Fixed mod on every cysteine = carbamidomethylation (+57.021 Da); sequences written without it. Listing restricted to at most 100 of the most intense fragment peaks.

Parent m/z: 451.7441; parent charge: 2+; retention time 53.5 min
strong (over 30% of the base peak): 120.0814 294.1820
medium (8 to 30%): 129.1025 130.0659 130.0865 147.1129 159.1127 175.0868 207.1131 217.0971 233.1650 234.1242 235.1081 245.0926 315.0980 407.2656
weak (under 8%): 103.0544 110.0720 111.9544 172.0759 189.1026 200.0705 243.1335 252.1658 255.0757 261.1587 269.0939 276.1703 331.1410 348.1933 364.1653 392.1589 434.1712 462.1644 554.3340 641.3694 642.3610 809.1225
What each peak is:
m/z 120.0814: Imm-F
m/z 129.1025: y1-H2O
m/z 130.0865: y1-NH3
m/z 147.1129: y1
m/z 207.1131: internal FS-CO
m/z 217.0971: internal FS-H2O
m/z 233.1650: internal FI-CO
m/z 234.1242: a2
m/z 235.1081: internal FS
m/z 245.0926: b2-NH3
m/z 261.1587: internal FI
m/z 276.1703: y2-H2O
m/z 294.1820: y2
m/z 331.1410: b3-H2O
m/z 348.1933: internal SFI
m/z 407.2656: y3
m/z 554.3340: y4
m/z 641.3694: y5
Best match: NFSFIFK (99%)
Modifications: none
Bonds covered: 5 of 6
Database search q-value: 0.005
Residues the ladder does not order: N1-F2

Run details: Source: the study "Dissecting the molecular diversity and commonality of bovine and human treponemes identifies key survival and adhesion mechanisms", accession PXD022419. Sample details: organism: Treponema pedis; material: cell pellet. Digestion: trypsin. The instrument was Q Exactive.